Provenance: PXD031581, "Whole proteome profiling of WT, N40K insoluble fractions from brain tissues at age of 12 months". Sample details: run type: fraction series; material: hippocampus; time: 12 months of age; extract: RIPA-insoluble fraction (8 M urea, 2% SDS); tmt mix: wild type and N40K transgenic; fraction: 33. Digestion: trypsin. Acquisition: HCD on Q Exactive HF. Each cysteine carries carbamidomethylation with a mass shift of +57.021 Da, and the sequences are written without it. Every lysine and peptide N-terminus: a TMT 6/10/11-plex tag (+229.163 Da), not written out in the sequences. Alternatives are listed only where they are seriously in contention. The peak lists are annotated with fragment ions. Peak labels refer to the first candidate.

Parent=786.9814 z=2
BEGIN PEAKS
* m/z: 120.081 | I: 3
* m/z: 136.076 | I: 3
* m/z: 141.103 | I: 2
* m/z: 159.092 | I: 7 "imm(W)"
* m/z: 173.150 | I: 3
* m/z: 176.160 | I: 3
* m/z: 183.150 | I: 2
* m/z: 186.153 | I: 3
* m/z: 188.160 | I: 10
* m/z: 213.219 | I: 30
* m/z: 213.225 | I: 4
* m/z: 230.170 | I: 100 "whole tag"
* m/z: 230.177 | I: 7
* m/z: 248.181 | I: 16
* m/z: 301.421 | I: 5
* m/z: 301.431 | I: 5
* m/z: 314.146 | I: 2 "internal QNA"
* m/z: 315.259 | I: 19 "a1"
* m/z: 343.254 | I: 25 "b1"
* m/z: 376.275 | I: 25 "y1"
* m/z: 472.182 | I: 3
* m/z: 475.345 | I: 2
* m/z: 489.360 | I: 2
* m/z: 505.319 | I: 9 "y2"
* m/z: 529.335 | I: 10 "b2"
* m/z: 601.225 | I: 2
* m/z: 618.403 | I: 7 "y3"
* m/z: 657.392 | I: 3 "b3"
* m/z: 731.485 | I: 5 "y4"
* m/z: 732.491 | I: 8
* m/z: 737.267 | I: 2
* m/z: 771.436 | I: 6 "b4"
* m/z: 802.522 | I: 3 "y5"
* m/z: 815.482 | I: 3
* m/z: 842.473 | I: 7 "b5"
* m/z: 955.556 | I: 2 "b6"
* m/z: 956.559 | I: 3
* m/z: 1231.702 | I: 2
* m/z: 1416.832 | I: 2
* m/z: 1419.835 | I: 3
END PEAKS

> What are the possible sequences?
LWQNALLEK (99%)

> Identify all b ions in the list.
b1, b2, b3, b4, b5 and b6.

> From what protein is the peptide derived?
Protein Aster-A (Gramd1a, Q8VEF1), residues 196 to 204 (not unique: other genes encoding it, 1).

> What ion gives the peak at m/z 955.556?
The m/z 955.556 peak is b6, meaning the first 6 residues (LWQNAL), charge 1+.

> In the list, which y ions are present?
y1, y2, y3, y4 and y5.